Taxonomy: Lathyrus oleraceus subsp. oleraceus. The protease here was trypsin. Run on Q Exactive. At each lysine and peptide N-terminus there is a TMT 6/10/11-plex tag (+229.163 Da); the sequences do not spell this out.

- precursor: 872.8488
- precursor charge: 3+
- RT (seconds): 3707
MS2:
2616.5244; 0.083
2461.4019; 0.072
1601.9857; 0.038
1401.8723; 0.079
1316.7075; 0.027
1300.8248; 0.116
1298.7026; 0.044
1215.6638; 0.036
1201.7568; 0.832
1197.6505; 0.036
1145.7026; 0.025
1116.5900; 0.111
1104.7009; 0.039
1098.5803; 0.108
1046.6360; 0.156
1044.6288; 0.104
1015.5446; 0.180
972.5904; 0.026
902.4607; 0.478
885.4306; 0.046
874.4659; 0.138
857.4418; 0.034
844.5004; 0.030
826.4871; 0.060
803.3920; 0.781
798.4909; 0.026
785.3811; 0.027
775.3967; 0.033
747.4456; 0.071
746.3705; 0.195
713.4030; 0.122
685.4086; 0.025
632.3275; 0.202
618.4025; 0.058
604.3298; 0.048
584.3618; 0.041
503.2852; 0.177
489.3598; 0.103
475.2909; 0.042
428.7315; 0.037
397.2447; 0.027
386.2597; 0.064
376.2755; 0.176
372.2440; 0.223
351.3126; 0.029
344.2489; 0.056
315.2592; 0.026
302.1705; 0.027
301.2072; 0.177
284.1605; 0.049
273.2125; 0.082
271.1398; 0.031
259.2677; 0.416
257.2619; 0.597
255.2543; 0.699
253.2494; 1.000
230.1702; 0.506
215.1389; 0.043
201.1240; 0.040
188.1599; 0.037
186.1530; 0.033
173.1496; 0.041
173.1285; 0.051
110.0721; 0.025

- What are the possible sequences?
  AAMENGVLTVTVPKEEIK
Estimated confidence: 0.99

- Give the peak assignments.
  376.2755 -> y1+ | 489.3598 -> y2+ | 618.4025 -> y3+ | 747.4456 -> y4+ | 1104.7009 -> y5+ | 1201.7568 -> y6+ | 1300.8248 -> y7+ | 1401.8723 -> y8+ | 1601.9857 -> y10+ | 301.2072 -> b1+ | 372.2440 -> b2+ | 503.2852 -> b3+ | 632.3275 -> b4+ | 746.3705 -> b5+ | 803.3920 -> b6+ | 902.4607 -> b7+ | 1015.5446 -> b8+ | 1116.5900 -> b9+ | 1215.6638 -> b10+ | 1316.7075 -> b11+ | 785.3811 -> b6-H2O+ | 885.4306 -> b7-NH3+ | 1098.5803 -> b9-H2O+ | 1197.6505 -> b10-H2O+ | 1298.7026 -> b11-H2O+ | 273.2125 -> a1+ | 344.2489 -> a2+ | 475.2909 -> a3+ | 604.3298 -> a4+ | 775.3967 -> a6+ | 874.4659 -> a7+ | 2616.5244 -> prec+ | 173.1285 -> internal TV-CO | 201.1240 -> internal TV | 215.1389 -> internal LT | 271.1398 -> internal NGV | 284.1605 -> internal TVT-H2O | 302.1705 -> internal TVT | 397.2447 -> internal VTVP | 584.3618 -> internal PKE | 713.4030 -> internal PKEE | 826.4871 -> internal PKEEI | 230.1702 -> intact tag

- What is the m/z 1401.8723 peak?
  It is y8+ at m/z 1401.8723: the last 8 residues (TVPKEEIK), charge 1+.